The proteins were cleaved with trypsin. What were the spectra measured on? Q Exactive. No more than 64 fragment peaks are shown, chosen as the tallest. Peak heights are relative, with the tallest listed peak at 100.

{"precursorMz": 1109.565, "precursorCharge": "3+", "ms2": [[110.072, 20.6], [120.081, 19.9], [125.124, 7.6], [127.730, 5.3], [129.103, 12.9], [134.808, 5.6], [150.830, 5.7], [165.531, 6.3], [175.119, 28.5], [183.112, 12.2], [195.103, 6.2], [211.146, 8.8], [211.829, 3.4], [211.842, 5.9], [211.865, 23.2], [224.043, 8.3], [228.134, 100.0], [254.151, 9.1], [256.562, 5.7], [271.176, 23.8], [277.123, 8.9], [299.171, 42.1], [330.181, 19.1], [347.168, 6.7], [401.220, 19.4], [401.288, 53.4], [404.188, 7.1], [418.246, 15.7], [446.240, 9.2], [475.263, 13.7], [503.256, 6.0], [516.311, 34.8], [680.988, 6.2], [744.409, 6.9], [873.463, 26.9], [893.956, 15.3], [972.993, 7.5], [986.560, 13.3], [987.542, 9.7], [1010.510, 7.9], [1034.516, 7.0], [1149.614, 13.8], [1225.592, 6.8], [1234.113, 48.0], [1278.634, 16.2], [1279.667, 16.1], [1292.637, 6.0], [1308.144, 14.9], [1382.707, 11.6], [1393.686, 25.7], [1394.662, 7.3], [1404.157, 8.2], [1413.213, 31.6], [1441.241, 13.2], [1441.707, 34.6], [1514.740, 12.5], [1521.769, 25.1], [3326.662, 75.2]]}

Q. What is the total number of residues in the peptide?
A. Residue count: 30.

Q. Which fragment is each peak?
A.
mz,ion
175.119,y1
401.288,y3
516.311,y4
873.463,y7
986.560,y8
1149.614,y9
1278.634,y10
1393.686,y11
1521.769,y12
893.956,y14++
972.993,y16++
1234.113,y21++
1441.241,y25++
1514.740,y26++
228.134,b3
299.171,b4
446.240,b5
503.256,b6
1382.707,b14
271.176,y2-NH3
1225.592,y21-NH3++
418.246,a5
475.263,a6
3326.662,precursor
211.146,internal-PL
110.072,imm. H
120.081,imm. F

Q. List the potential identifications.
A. AGVAFGPLFPGRPDSAHQKDEYIEIDDLLR (very high)

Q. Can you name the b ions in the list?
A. b3, b4, b5, b6 and b14.

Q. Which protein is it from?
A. Putative dipeptidase YtjP (ytjP, O34944), residues 420 to 449.

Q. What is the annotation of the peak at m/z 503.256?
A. m/z 503.256 is due to b6, that is, the first 6 residues (AGVAFG), charge 1+.